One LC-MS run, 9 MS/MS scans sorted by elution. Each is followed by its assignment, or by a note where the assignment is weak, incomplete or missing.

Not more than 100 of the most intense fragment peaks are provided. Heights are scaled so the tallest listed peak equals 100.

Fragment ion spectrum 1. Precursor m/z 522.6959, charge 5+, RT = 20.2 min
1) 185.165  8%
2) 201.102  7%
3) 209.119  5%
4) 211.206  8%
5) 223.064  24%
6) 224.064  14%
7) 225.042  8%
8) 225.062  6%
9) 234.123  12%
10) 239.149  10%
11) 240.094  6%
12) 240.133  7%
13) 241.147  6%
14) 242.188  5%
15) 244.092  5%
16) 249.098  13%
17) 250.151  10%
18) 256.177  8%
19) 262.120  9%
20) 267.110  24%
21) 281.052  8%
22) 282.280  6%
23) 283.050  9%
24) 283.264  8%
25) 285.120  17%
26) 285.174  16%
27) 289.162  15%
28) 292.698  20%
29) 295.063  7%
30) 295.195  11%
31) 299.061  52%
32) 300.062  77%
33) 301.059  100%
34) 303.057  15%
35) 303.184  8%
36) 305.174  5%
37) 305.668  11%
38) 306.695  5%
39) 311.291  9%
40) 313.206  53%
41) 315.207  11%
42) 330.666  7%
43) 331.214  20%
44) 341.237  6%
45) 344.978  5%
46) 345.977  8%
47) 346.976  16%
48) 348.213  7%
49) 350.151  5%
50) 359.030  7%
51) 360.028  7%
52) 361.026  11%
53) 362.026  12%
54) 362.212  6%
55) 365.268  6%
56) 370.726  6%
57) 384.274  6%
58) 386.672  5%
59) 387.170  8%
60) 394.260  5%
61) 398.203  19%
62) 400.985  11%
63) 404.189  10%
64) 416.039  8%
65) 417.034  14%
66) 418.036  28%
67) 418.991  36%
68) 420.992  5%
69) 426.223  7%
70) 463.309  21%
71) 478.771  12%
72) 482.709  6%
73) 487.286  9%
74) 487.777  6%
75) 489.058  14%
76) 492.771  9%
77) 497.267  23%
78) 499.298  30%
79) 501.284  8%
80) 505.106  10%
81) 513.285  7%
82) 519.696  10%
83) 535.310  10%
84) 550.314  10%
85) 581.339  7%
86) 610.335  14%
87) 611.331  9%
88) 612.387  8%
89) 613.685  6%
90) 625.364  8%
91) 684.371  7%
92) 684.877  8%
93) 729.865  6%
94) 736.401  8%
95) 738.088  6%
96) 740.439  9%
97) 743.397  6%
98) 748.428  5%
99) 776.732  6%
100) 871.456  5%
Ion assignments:
285.12	y2
398.20	y3
497.27	y4
625.36	y5
684.37	y11^2+
748.43	y12^2+
256.18	b2
384.27	b3
499.30	b4
250.15	b4^2+
612.39	b5
306.70	b5^2+
740.44	b6
370.73	b6^2+
501.28	b8^2+
581.34	b14^3+
738.09	b18^3+
267.11	y2-H2O
240.13	y4-H2O^2+
736.40	y6-H2O
426.22	y7-NH3^2+
239.15	b2-NH3
241.15	b4-H2O^2+
362.21	b6-NH3^2+
492.77	b8-NH3^2+
684.88	y11^2+ isotope
Best hit: VRKDLQNFLKKENKNEKVIEH (almost certain)
Modified residues: none
Chemical formula: C115H193N35O34
Bonds covered: 13 of 20
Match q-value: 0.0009
Source protein: Protein S100-A9 (S100A9, P06702)

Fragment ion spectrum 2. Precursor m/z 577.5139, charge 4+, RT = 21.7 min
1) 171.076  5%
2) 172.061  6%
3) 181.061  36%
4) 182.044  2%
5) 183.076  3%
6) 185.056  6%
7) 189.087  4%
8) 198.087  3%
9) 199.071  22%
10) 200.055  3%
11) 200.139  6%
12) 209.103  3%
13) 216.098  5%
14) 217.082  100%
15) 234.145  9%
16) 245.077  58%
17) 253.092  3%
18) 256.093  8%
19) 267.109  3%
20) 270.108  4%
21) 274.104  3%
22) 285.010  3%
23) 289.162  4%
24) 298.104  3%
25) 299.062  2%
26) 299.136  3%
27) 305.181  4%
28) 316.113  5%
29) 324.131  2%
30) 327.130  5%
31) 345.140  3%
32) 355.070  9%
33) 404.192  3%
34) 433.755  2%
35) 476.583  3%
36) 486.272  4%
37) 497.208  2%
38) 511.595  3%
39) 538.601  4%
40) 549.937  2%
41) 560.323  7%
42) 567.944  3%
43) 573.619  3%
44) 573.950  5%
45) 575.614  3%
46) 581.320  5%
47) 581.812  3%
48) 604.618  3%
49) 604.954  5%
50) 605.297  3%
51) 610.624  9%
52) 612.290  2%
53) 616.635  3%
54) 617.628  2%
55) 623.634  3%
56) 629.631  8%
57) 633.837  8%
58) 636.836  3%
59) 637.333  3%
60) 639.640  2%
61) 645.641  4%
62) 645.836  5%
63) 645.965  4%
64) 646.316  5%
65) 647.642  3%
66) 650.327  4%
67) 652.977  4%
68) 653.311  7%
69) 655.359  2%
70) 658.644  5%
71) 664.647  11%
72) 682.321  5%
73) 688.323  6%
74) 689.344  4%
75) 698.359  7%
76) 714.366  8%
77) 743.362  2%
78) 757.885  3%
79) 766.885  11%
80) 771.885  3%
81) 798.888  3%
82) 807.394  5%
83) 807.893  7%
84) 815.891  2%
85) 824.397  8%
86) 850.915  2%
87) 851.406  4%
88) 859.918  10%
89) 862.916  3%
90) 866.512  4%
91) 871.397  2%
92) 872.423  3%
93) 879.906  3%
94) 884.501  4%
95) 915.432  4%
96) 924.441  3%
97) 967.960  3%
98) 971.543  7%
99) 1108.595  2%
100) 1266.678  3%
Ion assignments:
234.15	y2
305.18	y3
655.36	y6
884.50	y8
971.54	y9
486.27	y9^2+
1108.60	y10
1266.68	y12
633.84	y12^2+
698.36	y13^2+
766.89	y14^2+
511.60	y14^3+
824.40	y15^2+
549.94	y15^3+
859.92	y16^2+
573.62	y16^3+
924.44	y17^2+
616.64	y17^3+
967.96	y18^2+
645.64	y18^3+
664.65	y19^3+
688.32	y20^3+
245.08	b2
316.11	b3
433.76	y8-H2O^2+
689.34	y13-H2O^2+
757.89	y14-H2O^2+
815.89	y15-NH3^2+
850.92	y16-H2O^2+
851.41	y16-NH3^2+
915.43	y17-H2O^2+
298.10	b3-H2O
217.08	a2
171.08	internal ST-H2O
189.09	internal ST
198.09	internal AGS-H2O
200.14	internal AK
209.10	internal HA
216.10	internal AGS
253.09	internal DH
256.09	internal GSE-H2O
267.11	internal HE
274.10	internal GSE
324.13	internal ADH
345.14	internal EAGS
573.95	y16^3+ isotope
Best hit: DEAGSEADHEGTHSTKRGHAKS (almost certain)
Modified residues: none
Chemical formula: C91H143N33O38
Bonds covered: 15 of 21
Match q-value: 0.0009
Source protein: Fibrinogen alpha chain (FGA, P02671)

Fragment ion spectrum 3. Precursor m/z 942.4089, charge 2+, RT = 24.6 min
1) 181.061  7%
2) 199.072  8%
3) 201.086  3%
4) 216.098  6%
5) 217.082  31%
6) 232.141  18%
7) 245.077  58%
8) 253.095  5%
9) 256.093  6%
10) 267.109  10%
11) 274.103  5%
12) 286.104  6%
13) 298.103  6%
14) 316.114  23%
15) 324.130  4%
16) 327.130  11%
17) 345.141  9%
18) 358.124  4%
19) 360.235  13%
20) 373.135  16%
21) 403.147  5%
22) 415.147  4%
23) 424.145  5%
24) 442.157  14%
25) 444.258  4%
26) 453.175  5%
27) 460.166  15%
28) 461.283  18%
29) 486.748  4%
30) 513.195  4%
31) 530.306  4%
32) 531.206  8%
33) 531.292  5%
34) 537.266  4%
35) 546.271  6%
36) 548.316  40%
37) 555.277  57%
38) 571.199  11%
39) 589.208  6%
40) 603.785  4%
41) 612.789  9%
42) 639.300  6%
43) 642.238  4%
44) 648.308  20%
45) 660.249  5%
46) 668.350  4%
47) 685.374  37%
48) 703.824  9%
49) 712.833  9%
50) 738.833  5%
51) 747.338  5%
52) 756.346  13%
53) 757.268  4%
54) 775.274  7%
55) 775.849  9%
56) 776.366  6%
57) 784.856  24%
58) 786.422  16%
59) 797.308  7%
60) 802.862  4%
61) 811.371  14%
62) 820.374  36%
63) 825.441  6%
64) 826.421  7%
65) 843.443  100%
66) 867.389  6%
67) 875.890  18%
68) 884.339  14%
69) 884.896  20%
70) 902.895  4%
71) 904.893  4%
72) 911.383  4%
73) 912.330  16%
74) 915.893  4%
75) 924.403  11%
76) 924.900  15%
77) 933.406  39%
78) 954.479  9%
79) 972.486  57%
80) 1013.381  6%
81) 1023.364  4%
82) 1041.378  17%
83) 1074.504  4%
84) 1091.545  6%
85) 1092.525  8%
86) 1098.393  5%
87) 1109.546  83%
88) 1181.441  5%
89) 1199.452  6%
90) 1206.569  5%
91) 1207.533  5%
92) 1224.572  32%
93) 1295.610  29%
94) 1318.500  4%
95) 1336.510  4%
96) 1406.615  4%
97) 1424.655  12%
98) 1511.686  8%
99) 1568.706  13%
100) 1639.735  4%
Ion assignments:
232.14	y2
360.24	y3
461.28	y4
548.32	y5
685.37	y6
786.42	y7
843.44	y8
972.49	y9
486.75	y9^2+
1109.55	y10
555.28	y10^2+
1224.57	y11
612.79	y11^2+
1295.61	y12
648.31	y12^2+
1424.66	y13
712.83	y13^2+
1511.69	y14
756.35	y14^2+
1568.71	y15
784.86	y15^2+
1639.74	y16
820.37	y16^2+
884.90	y17^2+
245.08	b2
316.11	b3
373.14	b4
460.17	b5
589.21	b6
660.25	b7
775.27	b8
912.33	b9
1041.38	b10
1098.39	b11
1199.45	b12
1336.51	b13
904.89	b17^2+
444.26	y4-NH3
530.31	y5-H2O
531.29	y5-NH3
668.35	y6-NH3
826.42	y8-NH3
954.48	y9-H2O
1092.53	y10-NH3
546.27	y10-H2O^2+
1206.57	y11-H2O
603.79	y11-H2O^2+
639.30	y12-H2O^2+
703.82	y13-H2O^2+
747.34	y14-H2O^2+
775.85	y15-H2O^2+
811.37	y16-H2O^2+
875.89	y17-H2O^2+
298.10	b3-H2O
442.16	b5-H2O
571.20	b6-H2O
642.24	b7-H2O
757.27	b8-H2O
1023.36	b10-H2O
1181.44	b12-H2O
1318.50	b13-H2O
217.08	a2
345.14	a4
884.34	a9
1013.38	a10
933.41	precursor-H2O^2+
201.09	internal EA
216.10	internal AGS
253.10	internal DH
256.09	internal GSE-H2O
267.11	internal HE
274.10	internal GSE
324.13	internal ADH
403.15	internal SEAD
453.18	internal EADH
Best hit: DEAGSEADHEGTHSTKRG (almost certain)
Modified residues: none
Chemical formula: C73H114N26O33
Bonds covered: 17 of 17
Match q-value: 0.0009
Source protein: Fibrinogen alpha chain (FGA, P02671)

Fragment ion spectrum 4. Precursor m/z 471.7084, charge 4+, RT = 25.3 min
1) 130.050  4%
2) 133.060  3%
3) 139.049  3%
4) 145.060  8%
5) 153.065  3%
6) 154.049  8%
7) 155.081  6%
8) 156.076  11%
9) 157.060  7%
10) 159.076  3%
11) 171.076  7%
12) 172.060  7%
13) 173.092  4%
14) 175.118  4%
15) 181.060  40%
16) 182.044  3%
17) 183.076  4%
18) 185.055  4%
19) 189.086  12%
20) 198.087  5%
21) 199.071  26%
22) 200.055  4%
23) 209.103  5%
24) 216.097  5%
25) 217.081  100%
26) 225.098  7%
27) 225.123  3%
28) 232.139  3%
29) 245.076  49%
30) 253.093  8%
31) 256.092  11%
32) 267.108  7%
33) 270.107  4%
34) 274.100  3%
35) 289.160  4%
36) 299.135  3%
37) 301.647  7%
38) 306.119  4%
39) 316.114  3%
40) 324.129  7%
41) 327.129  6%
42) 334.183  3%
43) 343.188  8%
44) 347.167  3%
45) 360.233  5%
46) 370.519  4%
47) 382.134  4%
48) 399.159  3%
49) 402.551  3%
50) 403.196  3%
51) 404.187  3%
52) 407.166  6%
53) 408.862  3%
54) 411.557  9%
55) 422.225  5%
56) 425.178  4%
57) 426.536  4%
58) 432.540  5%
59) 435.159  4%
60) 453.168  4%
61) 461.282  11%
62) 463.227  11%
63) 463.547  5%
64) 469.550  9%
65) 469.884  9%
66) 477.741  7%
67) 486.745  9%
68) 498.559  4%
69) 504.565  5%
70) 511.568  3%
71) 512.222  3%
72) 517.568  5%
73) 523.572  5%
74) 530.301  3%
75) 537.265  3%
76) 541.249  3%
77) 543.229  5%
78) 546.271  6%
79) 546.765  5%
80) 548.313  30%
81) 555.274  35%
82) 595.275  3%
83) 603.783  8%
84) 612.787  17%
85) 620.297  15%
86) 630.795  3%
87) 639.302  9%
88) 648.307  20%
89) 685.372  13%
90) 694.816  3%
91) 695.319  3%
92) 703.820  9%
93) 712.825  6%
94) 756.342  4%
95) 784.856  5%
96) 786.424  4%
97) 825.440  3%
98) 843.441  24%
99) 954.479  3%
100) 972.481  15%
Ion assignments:
232.14	y2
360.23	y3
461.28	y4
548.31	y5
685.37	y6
343.19	y6^2+
786.42	y7
843.44	y8
422.23	y8^2+
972.48	y9
486.75	y9^2+
555.27	y10^2+
370.52	y10^3+
612.79	y11^2+
408.86	y11^3+
648.31	y12^2+
432.54	y12^3+
712.83	y13^2+
756.34	y14^2+
504.57	y14^3+
784.86	y15^2+
523.57	y15^3+
245.08	b2
316.11	b3
530.30	y5-H2O
334.18	y6-H2O^2+
954.48	y9-H2O
477.74	y9-H2O^2+
546.27	y10-H2O^2+
546.77	y10-NH3^2+
603.78	y11-H2O^2+
639.30	y12-H2O^2+
703.82	y13-H2O^2+
217.08	a2
145.06	internal GS
159.08	internal GT
171.08	internal ST-H2O
189.09	internal ST
198.09	internal AGS-H2O
216.10	internal AGS
225.10	internal HS
253.09	internal DH
256.09	internal GSE-H2O
267.11	internal HE
274.10	internal GSE
324.13	internal ADH
382.13	internal DHE
425.18	internal HEGT
453.17	internal EADH
Best hit: DEAGSEADHEGTHSTKRG (almost certain)
Modified residues: none
Chemical formula: C73H114N26O33
Bonds covered: 15 of 17
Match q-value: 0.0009
Source protein: Fibrinogen alpha chain (FGA, P02671)

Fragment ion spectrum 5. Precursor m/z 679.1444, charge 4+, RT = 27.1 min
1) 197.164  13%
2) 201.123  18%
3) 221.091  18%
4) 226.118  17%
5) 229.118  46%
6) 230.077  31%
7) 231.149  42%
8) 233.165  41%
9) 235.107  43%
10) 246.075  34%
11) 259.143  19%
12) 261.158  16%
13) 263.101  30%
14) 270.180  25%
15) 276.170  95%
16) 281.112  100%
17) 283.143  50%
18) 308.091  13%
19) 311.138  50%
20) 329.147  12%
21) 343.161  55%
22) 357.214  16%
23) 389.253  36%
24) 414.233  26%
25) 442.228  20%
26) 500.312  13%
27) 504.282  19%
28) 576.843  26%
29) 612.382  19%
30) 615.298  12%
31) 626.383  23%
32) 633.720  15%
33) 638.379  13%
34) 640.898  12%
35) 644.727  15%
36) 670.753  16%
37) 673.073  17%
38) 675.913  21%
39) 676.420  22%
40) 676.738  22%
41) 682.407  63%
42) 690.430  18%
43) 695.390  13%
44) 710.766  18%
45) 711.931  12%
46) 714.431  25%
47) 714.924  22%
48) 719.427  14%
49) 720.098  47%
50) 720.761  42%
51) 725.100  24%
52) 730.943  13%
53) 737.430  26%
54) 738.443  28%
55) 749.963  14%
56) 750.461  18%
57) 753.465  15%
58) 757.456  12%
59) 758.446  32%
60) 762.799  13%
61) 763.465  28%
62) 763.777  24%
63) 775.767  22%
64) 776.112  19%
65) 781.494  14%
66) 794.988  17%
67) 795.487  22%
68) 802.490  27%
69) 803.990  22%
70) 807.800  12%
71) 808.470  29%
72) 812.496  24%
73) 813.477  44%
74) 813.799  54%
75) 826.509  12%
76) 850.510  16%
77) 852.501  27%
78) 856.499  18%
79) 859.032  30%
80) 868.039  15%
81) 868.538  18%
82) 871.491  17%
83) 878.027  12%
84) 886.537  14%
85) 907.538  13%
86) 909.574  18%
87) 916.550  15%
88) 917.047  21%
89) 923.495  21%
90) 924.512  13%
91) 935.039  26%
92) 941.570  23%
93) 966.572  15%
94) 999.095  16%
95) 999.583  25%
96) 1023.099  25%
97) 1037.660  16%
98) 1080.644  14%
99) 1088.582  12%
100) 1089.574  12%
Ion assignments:
281.11	y2
1088.58	y9
935.04	y16^2+
999.10	y17^2+
737.43	y19^3+
775.77	y20^3+
813.48	y21^3+
276.17	b2
389.25	b3
504.28	b4
714.43	b12^2+
941.57	b17^2+
670.75	b18^3+
725.10	b19^3+
263.10	y2-H2O
259.14	b2-NH3
270.18	internal VVA
329.15	internal DNV
343.16	internal IDN
357.21	internal KID
442.23	internal IDNV
Best hit: FKIDNVKKARVQVVAGKKYFIDF (almost certain)
Modified residues: none
Chemical formula: C129H205N33O31
Bonds covered: 11 of 22
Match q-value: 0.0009
Source protein: Kininogen-1 (KNG1, P01042)

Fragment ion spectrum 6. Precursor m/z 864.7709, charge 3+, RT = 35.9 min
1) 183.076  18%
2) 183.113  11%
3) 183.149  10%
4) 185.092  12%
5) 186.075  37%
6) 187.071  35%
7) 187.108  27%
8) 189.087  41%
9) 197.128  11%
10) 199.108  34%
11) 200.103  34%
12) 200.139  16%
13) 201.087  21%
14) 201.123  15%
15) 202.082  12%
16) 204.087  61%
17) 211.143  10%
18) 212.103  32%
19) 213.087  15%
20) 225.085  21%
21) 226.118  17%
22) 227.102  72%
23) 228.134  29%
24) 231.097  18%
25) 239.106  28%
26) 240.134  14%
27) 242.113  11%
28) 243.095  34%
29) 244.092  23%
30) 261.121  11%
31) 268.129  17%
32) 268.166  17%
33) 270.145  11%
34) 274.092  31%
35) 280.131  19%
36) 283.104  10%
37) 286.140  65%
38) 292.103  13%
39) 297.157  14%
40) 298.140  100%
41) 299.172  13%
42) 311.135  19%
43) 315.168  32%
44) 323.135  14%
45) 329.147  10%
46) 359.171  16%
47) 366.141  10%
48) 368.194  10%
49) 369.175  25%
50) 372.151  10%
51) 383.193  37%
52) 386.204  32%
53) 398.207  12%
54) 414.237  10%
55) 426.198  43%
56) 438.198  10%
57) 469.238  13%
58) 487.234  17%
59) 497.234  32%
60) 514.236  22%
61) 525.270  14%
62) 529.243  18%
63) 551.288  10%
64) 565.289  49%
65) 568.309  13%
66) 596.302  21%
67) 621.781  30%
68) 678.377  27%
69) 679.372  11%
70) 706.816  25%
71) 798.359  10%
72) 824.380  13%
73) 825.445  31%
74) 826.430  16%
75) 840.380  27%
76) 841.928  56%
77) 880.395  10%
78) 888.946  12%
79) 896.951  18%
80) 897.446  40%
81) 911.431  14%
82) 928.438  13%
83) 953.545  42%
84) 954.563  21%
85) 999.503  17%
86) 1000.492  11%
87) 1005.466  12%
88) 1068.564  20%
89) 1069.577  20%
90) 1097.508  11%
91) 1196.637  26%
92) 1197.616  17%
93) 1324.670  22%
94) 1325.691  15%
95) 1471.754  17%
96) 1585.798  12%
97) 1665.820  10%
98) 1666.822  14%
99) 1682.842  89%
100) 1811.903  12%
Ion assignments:
565.29	y4
678.38	y5
825.45	y6
953.55	y7
1068.56	y8
1196.64	y9
1324.67	y10
1471.75	y11
1585.80	y12
1682.84	y13
841.93	y13^2+
298.14	b3
369.18	b4
497.23	b5
596.30	b6
1665.82	y13-NH3
896.95	y14-H2O^2+
897.45	y14-NH3^2+
280.13	b3-H2O
270.15	a3
469.24	a5
568.31	a6
297.16	internal QVS-H2O
299.17	internal AQV
311.14	internal EAQ-H2O
315.17	internal QVS
329.15	internal EAQ
359.17	internal PNF
372.15	internal QQD
386.20	internal AQVS
414.24	internal QVSV
426.20	internal PEAQ
487.23	internal QPNF
525.27	internal PEAQV
1666.82	y13-NH3 isotope
Best hit: APEAQVSVQPNFQQDKFLGRWF (almost certain)
Modified residues: none
Chemical formula: C120H174N32O33
Bonds covered: 14 of 21
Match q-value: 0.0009
Source protein: Prostaglandin-H2 D-isomerase (PTGDS, P41222)

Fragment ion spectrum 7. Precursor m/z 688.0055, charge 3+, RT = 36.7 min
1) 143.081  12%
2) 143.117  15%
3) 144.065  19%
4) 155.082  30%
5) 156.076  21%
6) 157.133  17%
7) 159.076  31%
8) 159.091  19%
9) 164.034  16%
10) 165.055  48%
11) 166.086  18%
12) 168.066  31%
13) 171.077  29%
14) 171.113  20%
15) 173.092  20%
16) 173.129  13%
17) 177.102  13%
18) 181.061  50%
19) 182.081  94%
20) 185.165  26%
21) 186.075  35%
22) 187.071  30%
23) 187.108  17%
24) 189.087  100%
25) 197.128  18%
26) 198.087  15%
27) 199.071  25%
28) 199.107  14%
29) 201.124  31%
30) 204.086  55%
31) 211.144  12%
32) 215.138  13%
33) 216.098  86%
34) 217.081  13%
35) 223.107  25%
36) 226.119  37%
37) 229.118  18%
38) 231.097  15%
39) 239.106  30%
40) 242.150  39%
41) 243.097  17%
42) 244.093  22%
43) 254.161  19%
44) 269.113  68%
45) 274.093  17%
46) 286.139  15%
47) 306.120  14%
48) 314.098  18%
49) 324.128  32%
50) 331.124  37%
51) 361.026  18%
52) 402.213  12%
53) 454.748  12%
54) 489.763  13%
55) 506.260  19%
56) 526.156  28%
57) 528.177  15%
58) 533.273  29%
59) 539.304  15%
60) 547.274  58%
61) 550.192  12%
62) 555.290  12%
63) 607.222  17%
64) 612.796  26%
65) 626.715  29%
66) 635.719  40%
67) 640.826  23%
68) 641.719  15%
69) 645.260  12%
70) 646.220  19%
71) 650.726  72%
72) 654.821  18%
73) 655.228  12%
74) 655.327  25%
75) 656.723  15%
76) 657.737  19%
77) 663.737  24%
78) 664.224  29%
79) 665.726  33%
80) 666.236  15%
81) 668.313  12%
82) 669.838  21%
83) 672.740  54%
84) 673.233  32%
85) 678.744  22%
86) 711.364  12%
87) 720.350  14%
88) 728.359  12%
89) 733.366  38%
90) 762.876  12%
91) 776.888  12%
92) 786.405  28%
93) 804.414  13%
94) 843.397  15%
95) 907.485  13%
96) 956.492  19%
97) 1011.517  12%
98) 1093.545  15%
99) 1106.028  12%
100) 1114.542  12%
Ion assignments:
182.08	y1
269.11	y2
216.10	b2
331.12	b3
654.82	b12^2+
720.35	b13^2+
776.89	b14^2+
198.09	b2-H2O
199.07	b2-NH3
314.10	b3-NH3
655.33	b12^2+ isotope
Best hit: SQDASDGLQRLHMLQISY (highly likely)
Modified residues: none
Chemical formula: C87H140N26O30S
Bonds covered: 7 of 17
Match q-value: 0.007
Source protein: Endothelial protein C receptor (PROCR, Q9UNN8)

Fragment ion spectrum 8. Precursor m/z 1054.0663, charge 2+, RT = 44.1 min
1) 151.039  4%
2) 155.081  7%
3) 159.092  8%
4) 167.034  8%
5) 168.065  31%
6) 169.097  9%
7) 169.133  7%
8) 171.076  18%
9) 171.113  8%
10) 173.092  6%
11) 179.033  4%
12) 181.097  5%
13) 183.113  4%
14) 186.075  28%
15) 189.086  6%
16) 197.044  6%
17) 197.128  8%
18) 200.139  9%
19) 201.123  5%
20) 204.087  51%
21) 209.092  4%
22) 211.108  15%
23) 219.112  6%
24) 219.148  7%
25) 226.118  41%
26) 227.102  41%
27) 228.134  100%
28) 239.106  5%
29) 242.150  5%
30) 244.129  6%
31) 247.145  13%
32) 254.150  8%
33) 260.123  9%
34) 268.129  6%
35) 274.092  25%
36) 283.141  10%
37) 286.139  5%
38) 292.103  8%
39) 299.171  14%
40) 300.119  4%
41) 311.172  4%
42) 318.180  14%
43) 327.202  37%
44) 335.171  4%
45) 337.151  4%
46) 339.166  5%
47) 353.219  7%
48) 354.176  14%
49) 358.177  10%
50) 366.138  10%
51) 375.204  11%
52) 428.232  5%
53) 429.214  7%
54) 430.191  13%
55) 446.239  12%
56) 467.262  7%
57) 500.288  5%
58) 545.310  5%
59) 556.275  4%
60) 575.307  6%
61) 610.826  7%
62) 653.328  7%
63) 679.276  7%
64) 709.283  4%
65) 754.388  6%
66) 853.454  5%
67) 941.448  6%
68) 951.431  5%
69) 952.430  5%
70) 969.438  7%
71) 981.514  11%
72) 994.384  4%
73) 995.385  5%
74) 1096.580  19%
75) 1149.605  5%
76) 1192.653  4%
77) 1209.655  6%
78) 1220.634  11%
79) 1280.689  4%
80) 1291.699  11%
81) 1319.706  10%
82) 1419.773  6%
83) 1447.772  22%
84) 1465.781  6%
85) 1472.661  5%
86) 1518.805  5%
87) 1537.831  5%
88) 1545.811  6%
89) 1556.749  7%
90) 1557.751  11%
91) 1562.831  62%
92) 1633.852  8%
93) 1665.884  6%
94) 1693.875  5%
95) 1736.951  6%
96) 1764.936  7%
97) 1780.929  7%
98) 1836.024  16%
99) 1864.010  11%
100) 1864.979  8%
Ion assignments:
244.13	y2
1096.58	y11
1209.66	y12
1280.69	y13
1465.78	y15
1562.83	y16
1633.85	y17
1780.93	y18
228.13	b2
327.20	b3
545.31	b5
1693.88	b17
1764.94	b18
1864.01	b19
226.12	y2-H2O
227.10	y2-NH3
981.51	y10-H2O
1447.77	y15-H2O
1545.81	y16-NH3
211.11	b2-NH3
200.14	a2
1736.95	a18
242.15	internal AAV
283.14	internal PAN
299.17	internal NAL
318.18	internal VFA
353.22	internal ALPA
354.18	internal APAN
375.20	internal QVF
446.24	internal QVFA
467.26	internal PANAL
Best hit: VQVFAPANALPARSEAAAVQP (almost certain)
Modified residues: none
Chemical formula: C94H151N27O28
Bonds covered: 11 of 20
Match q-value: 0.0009
Source protein: Phosphoinositide-3-kinase-interacting protein 1 (PIK3IP1, Q96FE7)

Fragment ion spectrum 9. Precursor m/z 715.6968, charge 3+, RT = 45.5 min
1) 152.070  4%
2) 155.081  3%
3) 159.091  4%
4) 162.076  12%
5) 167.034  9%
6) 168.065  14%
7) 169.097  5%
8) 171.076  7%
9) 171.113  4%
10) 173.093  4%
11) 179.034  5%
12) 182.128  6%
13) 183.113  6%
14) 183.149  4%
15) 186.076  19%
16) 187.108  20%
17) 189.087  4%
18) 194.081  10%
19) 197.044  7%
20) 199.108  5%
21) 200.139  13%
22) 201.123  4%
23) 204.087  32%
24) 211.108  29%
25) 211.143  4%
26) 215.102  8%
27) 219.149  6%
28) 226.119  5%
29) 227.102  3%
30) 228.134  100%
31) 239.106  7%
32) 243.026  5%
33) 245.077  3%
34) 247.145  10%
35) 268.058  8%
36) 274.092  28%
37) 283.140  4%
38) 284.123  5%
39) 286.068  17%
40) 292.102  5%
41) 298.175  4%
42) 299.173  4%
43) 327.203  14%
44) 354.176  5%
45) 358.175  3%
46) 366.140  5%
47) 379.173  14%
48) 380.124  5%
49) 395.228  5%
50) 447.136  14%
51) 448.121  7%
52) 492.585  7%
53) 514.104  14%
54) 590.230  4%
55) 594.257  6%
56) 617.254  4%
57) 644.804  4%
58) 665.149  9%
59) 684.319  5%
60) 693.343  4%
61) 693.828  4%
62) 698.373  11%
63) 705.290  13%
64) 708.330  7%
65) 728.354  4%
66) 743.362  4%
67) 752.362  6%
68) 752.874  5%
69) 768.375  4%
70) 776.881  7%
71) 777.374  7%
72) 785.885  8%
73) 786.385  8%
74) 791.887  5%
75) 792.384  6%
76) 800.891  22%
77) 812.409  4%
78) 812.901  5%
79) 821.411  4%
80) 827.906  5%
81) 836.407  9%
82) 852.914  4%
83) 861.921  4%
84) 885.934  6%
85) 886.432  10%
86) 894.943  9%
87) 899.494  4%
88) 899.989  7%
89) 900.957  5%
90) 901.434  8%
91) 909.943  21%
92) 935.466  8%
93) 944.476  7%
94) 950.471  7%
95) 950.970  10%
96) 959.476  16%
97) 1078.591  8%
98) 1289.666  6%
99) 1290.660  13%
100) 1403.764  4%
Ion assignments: none made
Best hit: none found

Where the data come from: Sample species: Homo sapiens. Conditions of this sample: material: urine; method: CE-MS/MS, Orbitrap Velos, positive mode, HCD. These peptides were analyzed without prior protease digestion.